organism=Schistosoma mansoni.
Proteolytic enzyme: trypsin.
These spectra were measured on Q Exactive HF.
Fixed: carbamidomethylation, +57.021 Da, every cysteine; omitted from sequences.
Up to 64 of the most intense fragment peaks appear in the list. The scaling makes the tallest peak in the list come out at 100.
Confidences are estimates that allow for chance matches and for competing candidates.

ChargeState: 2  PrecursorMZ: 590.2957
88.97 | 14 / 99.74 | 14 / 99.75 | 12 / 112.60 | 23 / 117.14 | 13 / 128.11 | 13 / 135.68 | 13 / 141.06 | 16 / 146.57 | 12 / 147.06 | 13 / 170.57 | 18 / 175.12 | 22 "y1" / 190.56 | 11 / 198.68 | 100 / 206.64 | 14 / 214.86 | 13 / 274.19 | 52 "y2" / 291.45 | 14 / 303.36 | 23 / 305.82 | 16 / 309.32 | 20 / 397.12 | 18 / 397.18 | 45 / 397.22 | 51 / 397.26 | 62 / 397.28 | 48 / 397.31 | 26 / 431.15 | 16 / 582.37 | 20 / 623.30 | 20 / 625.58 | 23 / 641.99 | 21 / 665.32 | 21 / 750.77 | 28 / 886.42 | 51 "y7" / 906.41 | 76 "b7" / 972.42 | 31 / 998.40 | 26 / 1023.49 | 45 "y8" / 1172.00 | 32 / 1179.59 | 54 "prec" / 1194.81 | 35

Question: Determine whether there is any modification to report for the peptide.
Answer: No, none.

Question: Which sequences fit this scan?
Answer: RHPQEEEVR (confidence 95%)